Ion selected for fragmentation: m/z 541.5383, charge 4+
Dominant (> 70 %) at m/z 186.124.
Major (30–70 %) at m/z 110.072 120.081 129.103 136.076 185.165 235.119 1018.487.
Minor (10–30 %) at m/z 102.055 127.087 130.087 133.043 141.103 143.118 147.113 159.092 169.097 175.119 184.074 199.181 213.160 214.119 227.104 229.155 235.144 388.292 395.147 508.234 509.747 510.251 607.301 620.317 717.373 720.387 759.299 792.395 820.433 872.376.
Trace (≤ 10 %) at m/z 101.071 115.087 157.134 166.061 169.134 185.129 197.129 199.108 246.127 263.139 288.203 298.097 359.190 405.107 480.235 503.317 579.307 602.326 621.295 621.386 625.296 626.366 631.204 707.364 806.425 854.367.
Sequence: NVVLIPHC(cam)LVPEC(cam)EDKIK, probability 90%
Elemental formula: C95H159N25O28S2 | Theoretical neutral mass: 2162.1228 Da | Precursor error: +0.6 ppm | Share of listed intensity explained: 42% | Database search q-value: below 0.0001 | Measured neutral mass: 2162.124 Da | Stretches of unproven order: N1-V2, V3-V10, P11-E12, C13-E14, K16-I17
Interpreted peaks: 102.055 (imm. E), 110.072 (imm. H), 129.103 (y1-H2O), 130.087 (y1-NH3), 133.043 (imm. C(cam)), 147.113 (y1), 186.124 (a2), 214.119 (b2), 388.292 (y3), 395.147 (int(PHC(cam))), 405.107 (int(C(cam)ED)), 503.317 (y4), 508.234 (int(IPHC(cam))), 509.747 (y8++), 510.251 (int(HC(cam)LV)), 607.301 (int(PHC(cam)LV)), 631.204 (int(PEC(cam)ED)), 759.299 (int(PEC(cam)EDK)), 792.395 (y6), 1018.487 (y8)

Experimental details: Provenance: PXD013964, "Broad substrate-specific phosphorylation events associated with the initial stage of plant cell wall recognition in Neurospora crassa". The sample was obtained from Neurospora crassa. Experimental condition: strain: FGSC 2489; genotype: wild type; medium: Vogel's salts, pre-grown on 2% sucrose; treatment: D-galacturonic acid + L-rhamnose; dose: 1 mM each; time: 2 minute. The digest was prepared with trypsin. The mass spectrometer was Q Exactive.